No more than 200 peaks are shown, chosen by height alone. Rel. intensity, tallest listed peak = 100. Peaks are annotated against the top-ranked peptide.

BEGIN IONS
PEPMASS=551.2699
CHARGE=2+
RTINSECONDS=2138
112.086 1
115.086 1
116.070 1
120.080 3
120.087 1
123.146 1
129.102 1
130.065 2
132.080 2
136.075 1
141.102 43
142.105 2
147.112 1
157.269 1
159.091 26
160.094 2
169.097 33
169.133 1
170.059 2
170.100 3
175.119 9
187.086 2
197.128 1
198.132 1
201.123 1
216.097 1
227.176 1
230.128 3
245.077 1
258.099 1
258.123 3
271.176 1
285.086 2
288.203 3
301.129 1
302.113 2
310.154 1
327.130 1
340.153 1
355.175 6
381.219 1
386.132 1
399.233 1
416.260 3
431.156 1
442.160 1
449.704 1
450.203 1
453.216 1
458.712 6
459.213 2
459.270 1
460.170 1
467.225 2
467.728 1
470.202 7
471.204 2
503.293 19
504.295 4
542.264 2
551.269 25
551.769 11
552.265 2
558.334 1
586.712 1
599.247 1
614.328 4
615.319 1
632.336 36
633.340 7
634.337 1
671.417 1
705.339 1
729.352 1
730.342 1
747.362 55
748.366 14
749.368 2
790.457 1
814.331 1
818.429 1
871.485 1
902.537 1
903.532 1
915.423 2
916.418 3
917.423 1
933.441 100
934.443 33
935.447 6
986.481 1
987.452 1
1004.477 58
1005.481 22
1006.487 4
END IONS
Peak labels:
112.086 → Imm-R-NH3
141.102 → a2
142.105 → a2 isotope
159.091 → Imm-W
160.094 → Imm-W isotope
169.097 → b2
170.100 → b2 isotope
175.119 → y1
216.097 → int SQ
230.128 → int AW-CO
245.077 → int DE
258.123 → int AW
271.176 → y2-NH3
288.203 → y2
302.113 → int WD
355.175 → b3
399.233 → y3-NH3
416.260 → y3
431.156 → int WDE
458.712 → y7-NH3 2+
459.213 → y7-NH3 2+ isotope
460.170 → int DESQ
467.225 → y7 2+
467.728 → y7 2+ isotope
470.202 → b4
471.204 → b4 isotope
503.293 → y4
504.295 → y4 isotope
542.264 → p-H2O 2+
551.269 → p 2+
551.769 → p 2+ isotope
599.247 → b5
614.328 → y5-H2O
632.336 → y5
633.340 → y5 isotope
729.352 → y6-H2O
730.342 → y6-NH3
747.362 → y6
748.366 → y6 isotope
749.368 → y6 2nd isotope
814.331 → b7
915.423 → y7-H2O
916.418 → y7-NH3
917.423 → y7-NH3 isotope
933.441 → y7
934.443 → y7 isotope
935.447 → y7 2nd isotope
987.452 → y8-NH3
1004.477 → y8
1005.481 → y8 isotope
1006.487 → y8 2nd isotope
Rank 1: PAWDESQLR
Conf.: 0.99
PTMs: none
Precursor error: +0.2 ppm
Bonds covered: 8 of 8
Precursor neutral mass: 1100.525 Da

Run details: Sample organism: Homo sapiens. Dissociation method: HCD.